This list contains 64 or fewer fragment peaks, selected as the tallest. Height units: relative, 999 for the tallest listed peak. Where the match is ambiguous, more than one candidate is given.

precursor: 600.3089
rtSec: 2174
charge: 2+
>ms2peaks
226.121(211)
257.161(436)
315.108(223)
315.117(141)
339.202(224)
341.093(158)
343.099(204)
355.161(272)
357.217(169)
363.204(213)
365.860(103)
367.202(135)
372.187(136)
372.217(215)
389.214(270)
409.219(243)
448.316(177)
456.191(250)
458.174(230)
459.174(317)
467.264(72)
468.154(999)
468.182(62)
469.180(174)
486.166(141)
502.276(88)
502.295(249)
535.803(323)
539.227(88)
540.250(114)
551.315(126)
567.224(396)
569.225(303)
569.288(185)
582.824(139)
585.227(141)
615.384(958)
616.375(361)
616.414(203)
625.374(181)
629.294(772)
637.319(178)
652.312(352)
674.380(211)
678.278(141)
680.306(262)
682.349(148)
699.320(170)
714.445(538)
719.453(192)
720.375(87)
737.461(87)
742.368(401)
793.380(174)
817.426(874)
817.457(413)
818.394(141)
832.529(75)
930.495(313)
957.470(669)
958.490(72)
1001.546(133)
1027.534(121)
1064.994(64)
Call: ELY[Phospho]VILNQK
Assignment confidence: 99%
Alternatives: none
Mods: phosphorylation on Y3
Formula: C52H87N12O18P
Monoisotopic mass: 1198.5999 Da
Source protein: Vacuolar fusion protein CCZ1 homolog (CCZ1, P86791)
Position in protein: 448-456
Taxon: Homo sapiens
Measured neutral mass: 1198.603 Da
Order not fixed by the main ion series: E1-L2, N7-K9
Marked peaks: [(372.187, "y3-NH3"), (389.214, "y3"), (458.174, "a3"), (468.154, "b3-H2O"), (486.166, "b3"), (502.295, "y4"), (551.315, "prec-H3PO4^2"), (567.224, "b4-H2O"), (585.227, "b4"), (615.384, "y5"), (680.306, "b5-H2O"), (714.445, "y6"), (793.380, "b6-H2O"), (957.470, "y7")]

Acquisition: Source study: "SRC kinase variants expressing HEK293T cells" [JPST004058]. The sample was sourced from Homo sapiens. The digestion used trypsin.